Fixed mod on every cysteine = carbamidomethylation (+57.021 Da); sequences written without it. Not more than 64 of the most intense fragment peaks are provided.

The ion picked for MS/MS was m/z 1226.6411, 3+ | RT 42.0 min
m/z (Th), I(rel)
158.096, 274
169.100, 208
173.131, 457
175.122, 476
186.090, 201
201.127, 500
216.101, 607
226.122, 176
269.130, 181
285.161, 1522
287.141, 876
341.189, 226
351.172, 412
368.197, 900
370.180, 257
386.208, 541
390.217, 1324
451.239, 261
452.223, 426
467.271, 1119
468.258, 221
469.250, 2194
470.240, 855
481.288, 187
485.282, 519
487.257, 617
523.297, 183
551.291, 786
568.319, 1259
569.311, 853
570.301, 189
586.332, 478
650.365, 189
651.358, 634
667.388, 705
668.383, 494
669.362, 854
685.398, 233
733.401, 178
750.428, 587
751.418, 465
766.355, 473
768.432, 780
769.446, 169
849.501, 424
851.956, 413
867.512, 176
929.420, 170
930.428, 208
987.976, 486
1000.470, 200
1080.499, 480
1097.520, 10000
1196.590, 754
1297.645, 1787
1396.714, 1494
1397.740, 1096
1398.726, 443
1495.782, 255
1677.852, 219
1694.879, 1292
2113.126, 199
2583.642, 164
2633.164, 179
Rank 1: [+42.0106]-VLTKMKEIAEAYLGGKVHSAVITVPAYFNDSQR (prob. 60%) / none of these (prob. 40%)
Fragment annotation: 1097.520 y9, 1297.645 y11, 390.217 y3, 1196.590 y10, 1080.499 y9-NH3, 175.122 y1, 766.355 y6, 158.096 y1-NH3, 1000.470 y8, 929.420 y7

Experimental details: The sample originates from Homo sapiens. Peptide fragmentation: HCD.